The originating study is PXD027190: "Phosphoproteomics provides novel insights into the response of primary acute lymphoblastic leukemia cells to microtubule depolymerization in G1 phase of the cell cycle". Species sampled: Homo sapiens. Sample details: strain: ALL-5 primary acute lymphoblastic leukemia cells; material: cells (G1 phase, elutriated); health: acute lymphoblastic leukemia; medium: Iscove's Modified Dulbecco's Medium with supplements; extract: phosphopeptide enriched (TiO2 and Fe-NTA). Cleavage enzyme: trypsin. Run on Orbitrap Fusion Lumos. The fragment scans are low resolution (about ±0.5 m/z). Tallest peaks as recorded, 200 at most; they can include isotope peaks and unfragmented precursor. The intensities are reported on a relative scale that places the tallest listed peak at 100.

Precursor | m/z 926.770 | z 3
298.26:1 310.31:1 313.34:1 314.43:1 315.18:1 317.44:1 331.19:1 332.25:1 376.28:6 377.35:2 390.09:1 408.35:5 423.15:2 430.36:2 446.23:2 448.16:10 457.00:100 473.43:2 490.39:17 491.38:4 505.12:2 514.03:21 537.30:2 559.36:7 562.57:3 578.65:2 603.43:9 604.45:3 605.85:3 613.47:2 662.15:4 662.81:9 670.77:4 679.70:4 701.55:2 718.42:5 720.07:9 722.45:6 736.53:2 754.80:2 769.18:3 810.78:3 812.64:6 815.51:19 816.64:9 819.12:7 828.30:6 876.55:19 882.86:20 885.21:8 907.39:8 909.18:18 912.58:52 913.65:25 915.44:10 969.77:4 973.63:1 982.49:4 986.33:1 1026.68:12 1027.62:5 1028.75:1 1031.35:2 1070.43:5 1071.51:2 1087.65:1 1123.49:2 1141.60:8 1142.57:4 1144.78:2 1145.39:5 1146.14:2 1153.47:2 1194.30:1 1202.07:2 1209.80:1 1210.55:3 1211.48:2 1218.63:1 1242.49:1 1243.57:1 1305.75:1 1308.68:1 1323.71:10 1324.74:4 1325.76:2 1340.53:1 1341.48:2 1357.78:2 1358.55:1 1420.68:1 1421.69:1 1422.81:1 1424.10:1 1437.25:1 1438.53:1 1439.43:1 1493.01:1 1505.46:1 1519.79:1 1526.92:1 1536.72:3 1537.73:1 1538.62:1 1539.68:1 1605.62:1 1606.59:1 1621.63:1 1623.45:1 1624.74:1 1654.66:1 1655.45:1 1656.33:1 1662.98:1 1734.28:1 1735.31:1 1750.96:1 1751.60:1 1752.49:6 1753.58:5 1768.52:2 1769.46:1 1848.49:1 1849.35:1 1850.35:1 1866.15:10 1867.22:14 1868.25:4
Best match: (+229.16)-SLEYC(+57.02)STAS(+79.97)IDSENPPDLNK(+229.16) (confidence 90%)
Modifications: a TMT 6/10/11-plex tag on the N-terminus, carbamidomethylation on C5, phosphorylation on S9 and a TMT 6/10/11-plex tag on K20; Bonds covered: 14 of 19; Source protein: DNA-dependent protein kinase catalytic subunit (PRKDC, P78527); Location: 3010-3029; Organism: Homo sapiens; Precursor neutral mass: 2777.288 Da; Stretches of unproven order: S1-E3, C5-T7, S9-I10
Ions assigned:
376.28 y1
377.35 y1 iso1
408.35 y5^2
457.00 y6^2
490.39 y2
491.38 y2 iso1
514.03 y7^2
559.36 b3
603.43 y3
604.45 y3 iso1
605.85 b9-98^2
662.81 b10-98^2
679.70 y10^2
701.55 y4-17
718.42 y4
720.07 b11-98^2
722.45 b4
812.64 b12^2
815.51 y5
816.64 y5 iso1
885.21 b14-98^2
912.58 y6
913.65 y6 iso1
1026.68 y7
1027.62 y7 iso1
1070.43 b7
1071.51 b7 iso1
1141.60 b8
1142.57 b8 iso1
1210.55 b9-98
1211.48 b9-98 iso1
1323.71 b10-98
1324.74 b10-98 iso1
1536.72 b11
1537.73 b11 iso1